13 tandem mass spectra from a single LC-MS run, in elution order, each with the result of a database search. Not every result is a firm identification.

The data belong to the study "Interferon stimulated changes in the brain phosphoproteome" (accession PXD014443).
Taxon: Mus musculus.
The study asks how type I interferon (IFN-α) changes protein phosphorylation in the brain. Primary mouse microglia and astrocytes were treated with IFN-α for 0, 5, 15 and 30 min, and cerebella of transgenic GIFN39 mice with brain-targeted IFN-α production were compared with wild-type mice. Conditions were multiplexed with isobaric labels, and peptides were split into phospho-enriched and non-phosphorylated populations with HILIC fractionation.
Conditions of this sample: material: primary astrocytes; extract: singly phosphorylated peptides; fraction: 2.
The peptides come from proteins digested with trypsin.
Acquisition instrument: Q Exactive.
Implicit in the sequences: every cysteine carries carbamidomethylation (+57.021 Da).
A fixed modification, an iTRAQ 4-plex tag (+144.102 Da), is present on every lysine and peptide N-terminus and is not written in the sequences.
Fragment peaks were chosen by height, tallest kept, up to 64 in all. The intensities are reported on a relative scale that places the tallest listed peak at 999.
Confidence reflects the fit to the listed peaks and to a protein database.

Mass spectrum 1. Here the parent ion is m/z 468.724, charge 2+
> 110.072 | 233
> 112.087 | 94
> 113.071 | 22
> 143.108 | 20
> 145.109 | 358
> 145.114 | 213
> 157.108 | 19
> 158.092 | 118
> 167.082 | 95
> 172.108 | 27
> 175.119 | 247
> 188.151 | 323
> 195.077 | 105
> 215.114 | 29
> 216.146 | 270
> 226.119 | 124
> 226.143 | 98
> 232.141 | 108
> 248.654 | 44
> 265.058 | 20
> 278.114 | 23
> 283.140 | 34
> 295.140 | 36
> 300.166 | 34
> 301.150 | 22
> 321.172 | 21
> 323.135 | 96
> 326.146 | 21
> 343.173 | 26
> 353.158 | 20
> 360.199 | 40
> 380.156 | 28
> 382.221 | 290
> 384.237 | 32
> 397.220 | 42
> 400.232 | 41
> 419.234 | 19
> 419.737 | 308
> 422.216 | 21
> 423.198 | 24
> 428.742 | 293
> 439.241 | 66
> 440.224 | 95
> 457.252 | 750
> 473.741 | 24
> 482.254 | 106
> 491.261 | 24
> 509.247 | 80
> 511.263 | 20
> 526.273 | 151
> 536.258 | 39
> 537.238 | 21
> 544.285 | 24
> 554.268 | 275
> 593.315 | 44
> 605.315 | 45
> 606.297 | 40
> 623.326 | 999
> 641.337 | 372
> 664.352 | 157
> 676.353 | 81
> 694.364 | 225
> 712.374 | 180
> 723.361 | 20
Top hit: APS[Phospho]PQGR
Match probability: 0.98
Close rivals: n/a
Assigned peaks: y1 = 175.119, y2 = 232.141, y3 = 360.199, y4 = 457.252, b1 = 216.146, y1-H2O = 157.108, y1-NH3 = 158.092, y2-NH3 = 215.114, y3-NH3 = 343.173, y4-H2O = 439.241, y4-NH3 = 440.224, y5-H3PO4 = 526.273, y6-H3PO4 = 623.326, b3-H3PO4 = 382.221, b6-H3PO4 = 664.352, a1 = 188.151, prec-H3PO4²⁺ = 419.737, int(PQ) = 226.119, int(PS[Phospho]) = 265.058, int(PQG) = 283.140, immonium R-NH3 = 112.087, whole tag = 145.109

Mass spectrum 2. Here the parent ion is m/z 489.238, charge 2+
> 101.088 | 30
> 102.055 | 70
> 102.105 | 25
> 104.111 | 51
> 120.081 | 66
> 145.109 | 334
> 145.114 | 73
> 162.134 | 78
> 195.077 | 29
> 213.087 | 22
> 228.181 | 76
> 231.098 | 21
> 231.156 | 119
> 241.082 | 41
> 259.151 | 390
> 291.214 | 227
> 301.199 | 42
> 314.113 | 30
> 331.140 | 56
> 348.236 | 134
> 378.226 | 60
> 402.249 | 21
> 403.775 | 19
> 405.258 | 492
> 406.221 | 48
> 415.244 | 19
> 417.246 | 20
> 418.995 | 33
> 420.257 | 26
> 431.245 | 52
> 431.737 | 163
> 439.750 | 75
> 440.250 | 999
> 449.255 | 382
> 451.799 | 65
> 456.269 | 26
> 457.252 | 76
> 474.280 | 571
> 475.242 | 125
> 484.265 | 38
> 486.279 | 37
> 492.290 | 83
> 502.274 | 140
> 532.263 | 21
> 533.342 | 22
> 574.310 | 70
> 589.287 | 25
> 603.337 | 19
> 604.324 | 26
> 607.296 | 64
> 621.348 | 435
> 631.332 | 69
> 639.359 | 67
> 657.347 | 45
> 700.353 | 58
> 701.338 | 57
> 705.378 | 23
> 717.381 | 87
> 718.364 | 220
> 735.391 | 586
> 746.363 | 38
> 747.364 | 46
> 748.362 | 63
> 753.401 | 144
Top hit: no peptide assigned

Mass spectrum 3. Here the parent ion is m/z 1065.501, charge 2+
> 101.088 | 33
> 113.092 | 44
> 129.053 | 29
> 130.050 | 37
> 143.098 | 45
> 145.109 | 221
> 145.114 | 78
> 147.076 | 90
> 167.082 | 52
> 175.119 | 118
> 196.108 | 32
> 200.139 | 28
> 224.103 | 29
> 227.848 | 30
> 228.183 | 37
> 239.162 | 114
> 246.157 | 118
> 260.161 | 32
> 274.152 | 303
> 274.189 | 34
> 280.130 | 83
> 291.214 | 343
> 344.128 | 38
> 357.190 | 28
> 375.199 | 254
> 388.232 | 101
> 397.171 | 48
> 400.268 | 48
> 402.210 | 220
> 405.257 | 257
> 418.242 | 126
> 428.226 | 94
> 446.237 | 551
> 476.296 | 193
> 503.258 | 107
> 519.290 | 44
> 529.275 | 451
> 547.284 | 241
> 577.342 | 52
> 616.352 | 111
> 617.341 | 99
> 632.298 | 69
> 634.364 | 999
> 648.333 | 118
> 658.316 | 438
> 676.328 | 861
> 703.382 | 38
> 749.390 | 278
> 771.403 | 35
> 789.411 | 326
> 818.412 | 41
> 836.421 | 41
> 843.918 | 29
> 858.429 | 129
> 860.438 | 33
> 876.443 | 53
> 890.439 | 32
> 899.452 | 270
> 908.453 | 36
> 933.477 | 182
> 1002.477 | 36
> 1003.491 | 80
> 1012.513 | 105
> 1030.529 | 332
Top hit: no confident match

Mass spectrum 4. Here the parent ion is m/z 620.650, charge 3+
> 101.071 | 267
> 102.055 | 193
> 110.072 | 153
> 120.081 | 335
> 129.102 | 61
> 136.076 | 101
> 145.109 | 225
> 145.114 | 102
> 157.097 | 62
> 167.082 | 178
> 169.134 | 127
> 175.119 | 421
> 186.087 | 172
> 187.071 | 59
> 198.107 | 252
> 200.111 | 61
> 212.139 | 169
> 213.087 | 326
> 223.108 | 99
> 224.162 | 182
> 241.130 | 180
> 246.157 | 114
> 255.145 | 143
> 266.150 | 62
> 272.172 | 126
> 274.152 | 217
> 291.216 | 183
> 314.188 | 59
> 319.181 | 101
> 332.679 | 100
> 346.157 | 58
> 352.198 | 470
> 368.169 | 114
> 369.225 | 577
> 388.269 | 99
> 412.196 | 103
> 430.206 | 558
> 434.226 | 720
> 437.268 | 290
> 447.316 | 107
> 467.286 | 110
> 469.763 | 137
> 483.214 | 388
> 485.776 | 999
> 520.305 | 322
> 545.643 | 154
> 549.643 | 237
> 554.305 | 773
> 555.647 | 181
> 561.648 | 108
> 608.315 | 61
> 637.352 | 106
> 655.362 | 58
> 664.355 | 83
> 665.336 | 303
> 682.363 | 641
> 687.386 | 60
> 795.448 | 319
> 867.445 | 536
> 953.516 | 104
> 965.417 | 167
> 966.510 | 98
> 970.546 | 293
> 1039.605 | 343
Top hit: unknown

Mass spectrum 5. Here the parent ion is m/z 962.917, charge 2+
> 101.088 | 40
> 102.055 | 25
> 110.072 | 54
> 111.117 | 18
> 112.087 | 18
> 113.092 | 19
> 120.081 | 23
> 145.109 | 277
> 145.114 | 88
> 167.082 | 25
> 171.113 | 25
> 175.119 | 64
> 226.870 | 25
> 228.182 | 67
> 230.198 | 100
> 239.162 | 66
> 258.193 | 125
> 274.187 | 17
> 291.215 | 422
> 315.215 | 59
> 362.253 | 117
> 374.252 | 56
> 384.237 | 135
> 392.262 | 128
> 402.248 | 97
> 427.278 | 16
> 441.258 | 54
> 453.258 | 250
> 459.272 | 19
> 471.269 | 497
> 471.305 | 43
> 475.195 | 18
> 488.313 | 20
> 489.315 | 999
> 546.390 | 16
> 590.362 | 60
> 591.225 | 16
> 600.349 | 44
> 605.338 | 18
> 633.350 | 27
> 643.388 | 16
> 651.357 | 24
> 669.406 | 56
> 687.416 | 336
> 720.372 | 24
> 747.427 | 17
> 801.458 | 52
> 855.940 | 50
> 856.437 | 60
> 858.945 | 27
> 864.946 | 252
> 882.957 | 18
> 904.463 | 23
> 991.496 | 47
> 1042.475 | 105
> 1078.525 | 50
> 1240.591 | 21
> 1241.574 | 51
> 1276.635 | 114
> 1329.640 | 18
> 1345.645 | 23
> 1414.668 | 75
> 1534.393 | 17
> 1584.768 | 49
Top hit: no reliable match

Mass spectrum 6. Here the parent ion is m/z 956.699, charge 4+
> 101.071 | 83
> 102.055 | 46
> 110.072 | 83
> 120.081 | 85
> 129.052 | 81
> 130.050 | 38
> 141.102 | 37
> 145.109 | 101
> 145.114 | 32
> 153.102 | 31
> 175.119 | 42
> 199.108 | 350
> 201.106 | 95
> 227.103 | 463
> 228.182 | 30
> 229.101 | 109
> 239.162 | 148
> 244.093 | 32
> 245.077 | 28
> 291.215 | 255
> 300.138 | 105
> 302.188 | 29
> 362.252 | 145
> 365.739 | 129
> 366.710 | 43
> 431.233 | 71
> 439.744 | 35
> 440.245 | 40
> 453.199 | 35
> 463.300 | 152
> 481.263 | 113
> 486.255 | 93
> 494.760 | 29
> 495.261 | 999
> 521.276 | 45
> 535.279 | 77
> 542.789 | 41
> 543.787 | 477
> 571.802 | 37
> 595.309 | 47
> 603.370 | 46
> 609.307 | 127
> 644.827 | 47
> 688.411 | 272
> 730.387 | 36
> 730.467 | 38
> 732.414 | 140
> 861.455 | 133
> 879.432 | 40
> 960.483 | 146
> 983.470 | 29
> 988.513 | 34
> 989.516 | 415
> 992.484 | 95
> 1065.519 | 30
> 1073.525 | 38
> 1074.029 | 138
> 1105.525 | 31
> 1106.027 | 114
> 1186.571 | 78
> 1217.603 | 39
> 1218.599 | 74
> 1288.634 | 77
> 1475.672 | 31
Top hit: none found

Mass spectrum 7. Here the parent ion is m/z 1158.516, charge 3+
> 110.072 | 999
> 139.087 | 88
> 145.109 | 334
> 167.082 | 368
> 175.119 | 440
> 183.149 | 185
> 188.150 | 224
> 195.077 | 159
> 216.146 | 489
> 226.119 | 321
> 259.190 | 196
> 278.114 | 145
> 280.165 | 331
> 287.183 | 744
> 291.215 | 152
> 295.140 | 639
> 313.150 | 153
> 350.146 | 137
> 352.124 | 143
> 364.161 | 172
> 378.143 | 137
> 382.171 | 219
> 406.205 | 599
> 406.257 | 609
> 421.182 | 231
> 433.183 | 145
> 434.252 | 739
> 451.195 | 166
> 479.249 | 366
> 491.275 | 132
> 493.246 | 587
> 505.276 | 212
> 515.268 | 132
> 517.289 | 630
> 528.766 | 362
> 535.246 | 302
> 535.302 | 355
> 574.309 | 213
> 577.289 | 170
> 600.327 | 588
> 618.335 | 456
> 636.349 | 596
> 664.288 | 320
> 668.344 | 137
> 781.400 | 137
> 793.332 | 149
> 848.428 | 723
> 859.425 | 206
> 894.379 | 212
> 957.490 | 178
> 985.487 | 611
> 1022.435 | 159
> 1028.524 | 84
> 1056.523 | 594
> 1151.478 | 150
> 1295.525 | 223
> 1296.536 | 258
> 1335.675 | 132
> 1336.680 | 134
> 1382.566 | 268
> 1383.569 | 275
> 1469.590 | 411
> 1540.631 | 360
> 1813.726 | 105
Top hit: QS[Phospho]ASLGGGGWCSGRVS[Phospho]VGGQQPGDVPRQDNR
Match probability: 0.20
Close rivals: QS[Phospho]ASLGGGGWCS[Phospho]GRVSVGGQQPGDVPRQDNR (0.10); QSAS[Phospho]LGGGGWCSGRVS[Phospho]VGGQQPGDVPRQDNR (0.10); QSASLGGGGWCS[Phospho]GRVS[Phospho]VGGQQPGDVPRQDNR (0.10)
The fragments leave the site open.
Assigned peaks, assuming the first: y1 = 175.119, y9 = 1056.523, y9²⁺ = 528.766, y10²⁺ = 577.289, b14²⁺ = 793.332, b24²⁺ = 1295.525, whole tag = 145.109

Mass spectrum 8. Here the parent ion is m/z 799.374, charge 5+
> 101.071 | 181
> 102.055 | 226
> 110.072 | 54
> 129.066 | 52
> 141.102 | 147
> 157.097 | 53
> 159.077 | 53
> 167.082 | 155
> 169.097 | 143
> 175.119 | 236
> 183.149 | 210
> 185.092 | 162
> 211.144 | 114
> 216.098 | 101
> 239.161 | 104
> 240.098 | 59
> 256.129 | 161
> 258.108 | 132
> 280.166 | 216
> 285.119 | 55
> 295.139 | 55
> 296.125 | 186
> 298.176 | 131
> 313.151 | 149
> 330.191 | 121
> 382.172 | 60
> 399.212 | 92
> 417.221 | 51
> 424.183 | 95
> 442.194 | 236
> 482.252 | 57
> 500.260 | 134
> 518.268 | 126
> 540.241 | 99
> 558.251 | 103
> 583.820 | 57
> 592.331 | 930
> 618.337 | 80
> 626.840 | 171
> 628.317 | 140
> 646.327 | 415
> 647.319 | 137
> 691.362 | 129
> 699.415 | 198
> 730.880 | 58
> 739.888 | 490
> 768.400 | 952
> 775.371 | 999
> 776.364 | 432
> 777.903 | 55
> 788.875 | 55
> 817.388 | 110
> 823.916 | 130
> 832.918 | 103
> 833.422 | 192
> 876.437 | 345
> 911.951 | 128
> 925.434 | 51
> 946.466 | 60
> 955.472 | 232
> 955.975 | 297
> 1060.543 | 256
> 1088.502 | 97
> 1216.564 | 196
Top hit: unknown

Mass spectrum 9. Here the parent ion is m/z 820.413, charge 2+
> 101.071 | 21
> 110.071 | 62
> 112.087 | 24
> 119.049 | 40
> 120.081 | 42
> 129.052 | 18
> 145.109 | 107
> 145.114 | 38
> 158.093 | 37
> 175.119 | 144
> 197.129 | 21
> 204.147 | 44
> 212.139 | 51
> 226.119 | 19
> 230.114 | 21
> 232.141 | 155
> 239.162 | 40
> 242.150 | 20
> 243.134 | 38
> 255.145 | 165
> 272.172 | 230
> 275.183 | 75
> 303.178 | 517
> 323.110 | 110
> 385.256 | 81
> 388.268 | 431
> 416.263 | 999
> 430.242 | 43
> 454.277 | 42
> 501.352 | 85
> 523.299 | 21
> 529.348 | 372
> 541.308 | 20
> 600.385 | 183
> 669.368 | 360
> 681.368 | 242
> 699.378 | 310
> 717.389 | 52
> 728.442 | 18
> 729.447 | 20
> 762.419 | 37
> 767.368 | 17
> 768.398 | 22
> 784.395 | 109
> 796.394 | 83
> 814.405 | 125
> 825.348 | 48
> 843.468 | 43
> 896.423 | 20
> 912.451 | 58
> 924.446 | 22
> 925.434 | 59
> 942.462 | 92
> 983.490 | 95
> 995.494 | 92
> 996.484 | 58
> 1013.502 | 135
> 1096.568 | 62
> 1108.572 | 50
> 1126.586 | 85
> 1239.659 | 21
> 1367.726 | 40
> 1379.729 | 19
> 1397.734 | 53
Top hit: none found

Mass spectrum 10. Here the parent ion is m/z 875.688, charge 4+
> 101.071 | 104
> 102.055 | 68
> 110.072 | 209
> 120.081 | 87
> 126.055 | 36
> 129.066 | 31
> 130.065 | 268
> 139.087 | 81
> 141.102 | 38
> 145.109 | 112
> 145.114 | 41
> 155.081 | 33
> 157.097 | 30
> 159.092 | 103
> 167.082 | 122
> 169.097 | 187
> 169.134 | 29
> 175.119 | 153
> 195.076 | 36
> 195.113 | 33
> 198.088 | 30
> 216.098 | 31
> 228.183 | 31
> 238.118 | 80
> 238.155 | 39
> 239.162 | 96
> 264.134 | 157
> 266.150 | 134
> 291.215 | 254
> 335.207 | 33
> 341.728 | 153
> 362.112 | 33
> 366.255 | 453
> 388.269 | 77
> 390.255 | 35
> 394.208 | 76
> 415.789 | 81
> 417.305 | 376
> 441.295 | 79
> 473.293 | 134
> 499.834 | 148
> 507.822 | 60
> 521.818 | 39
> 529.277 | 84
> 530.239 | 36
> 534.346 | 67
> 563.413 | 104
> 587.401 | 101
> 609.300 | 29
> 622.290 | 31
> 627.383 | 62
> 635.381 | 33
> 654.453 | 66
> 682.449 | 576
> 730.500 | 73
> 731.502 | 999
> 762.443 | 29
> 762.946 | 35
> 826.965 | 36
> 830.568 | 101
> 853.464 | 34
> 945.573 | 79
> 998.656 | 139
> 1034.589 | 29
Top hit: unidentified

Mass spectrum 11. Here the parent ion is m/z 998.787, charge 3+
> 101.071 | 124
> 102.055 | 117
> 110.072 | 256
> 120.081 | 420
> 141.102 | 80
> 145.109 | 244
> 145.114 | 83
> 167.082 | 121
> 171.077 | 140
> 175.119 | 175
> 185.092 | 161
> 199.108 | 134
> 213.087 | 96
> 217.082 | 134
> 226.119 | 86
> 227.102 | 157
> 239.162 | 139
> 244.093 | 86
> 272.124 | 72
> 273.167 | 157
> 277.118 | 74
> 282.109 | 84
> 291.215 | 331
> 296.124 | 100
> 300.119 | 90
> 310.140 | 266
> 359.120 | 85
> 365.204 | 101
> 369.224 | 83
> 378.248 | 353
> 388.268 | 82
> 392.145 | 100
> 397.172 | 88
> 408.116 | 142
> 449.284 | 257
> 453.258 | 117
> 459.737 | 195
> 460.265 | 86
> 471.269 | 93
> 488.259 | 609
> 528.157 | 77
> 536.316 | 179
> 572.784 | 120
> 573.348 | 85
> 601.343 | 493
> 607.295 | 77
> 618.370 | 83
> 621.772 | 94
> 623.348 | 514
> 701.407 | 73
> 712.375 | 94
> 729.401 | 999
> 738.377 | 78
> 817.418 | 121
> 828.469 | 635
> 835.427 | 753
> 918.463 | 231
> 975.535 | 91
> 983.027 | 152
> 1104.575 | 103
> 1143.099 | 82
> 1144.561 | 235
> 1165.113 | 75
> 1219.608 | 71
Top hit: no confident match

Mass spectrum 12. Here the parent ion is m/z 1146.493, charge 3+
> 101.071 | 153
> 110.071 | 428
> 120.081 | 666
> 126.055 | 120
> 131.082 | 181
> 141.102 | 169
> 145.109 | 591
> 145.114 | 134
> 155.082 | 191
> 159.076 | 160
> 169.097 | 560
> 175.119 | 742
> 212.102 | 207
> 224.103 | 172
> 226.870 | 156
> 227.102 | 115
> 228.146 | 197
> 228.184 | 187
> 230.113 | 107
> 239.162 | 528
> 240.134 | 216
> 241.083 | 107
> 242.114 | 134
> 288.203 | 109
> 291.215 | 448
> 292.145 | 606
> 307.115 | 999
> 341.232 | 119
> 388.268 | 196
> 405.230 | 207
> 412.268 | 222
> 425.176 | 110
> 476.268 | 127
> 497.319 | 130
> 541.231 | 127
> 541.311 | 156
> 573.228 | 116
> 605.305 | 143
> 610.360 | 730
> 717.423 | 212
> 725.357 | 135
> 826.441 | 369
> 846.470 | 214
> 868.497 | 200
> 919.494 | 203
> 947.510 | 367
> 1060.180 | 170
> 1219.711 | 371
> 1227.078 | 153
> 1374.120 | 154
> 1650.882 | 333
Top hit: not identified

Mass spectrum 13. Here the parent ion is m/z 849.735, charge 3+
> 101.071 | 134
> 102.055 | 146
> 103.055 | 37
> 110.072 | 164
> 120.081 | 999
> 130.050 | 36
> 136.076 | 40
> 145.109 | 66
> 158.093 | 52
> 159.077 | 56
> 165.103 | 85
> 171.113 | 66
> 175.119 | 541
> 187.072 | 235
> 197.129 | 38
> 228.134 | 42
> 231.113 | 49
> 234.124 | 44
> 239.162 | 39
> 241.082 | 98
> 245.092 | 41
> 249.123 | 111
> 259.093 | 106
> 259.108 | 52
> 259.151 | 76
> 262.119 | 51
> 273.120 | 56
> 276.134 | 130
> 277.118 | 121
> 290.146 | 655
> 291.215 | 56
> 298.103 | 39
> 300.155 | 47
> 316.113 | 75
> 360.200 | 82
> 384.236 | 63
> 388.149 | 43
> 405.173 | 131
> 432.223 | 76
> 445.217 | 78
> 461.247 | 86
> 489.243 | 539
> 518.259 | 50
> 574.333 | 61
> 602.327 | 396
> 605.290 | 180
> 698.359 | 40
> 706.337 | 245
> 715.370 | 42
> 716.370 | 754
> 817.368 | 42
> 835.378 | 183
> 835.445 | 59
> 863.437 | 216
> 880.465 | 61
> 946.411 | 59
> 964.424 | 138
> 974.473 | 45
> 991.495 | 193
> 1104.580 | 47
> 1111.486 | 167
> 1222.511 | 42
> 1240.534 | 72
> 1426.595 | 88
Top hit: none found